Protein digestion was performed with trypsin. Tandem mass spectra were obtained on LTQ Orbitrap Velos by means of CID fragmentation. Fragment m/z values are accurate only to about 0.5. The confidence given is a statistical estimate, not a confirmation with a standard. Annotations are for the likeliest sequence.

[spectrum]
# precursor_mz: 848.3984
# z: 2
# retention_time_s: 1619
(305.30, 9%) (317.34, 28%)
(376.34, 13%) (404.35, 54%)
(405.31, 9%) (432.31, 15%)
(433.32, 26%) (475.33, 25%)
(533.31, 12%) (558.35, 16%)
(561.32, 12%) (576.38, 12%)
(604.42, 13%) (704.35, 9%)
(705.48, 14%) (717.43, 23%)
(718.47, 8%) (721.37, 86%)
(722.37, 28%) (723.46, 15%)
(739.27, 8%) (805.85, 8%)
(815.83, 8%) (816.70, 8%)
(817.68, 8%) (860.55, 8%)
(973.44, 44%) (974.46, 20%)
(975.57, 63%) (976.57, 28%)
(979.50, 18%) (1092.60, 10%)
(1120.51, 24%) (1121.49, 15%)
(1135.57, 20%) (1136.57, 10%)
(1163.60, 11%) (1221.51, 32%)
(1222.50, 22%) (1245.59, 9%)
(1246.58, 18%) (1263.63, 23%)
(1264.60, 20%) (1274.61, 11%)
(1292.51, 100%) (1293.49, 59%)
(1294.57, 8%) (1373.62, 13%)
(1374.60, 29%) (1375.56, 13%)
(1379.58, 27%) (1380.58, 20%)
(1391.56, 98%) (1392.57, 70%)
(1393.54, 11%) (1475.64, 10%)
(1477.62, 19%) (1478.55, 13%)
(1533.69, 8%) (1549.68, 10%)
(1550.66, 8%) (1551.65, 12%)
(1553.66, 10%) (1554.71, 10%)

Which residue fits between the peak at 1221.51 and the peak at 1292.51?
Spacing 71.00 -> alanine (A), residue mass 71.04.

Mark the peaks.
317.34 → y3 +AAR
432.31 → y4 +D
561.32 → y5 +E
721.37 → y6 +C[+57.0215]
973.44 → y8 +HD
1120.51 → y9 +F
1221.51 → y10 +T
1292.51 → y11 +A
404.35 → b1 +[+304.2054]-V
475.33 → b2 +A
576.38 → b3 +T
723.46 → b4 +F
860.55 → b5 +H
975.57 → b6 +D
1135.57 → b7 +C[+57.0215]
1379.58 → b9 +ED
704.35 → y6-NH3
558.35 → b3-H2O
705.48 → b4-H2O
1246.58 → b8-H2O
376.34 → a1
405.31 → b1 M+1
722.37 → y6 M+1
974.46 → y8 M+1
976.57 → b6 M+1
1121.49 → y9 M+1
1136.57 → b7 M+1
1222.50 → y10 M+1
1293.49 → y11 M+1
1380.58 → b9 M+1

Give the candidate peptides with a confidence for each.
- [+304.2054]-VATFHDC[+57.0215]EDAAR [highly likely, 90%]

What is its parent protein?
Dolichol-phosphate mannosyltransferase subunit 3 (Dpm3, D3ZIJ5, Rattus norvegicus), residues 61 to 72.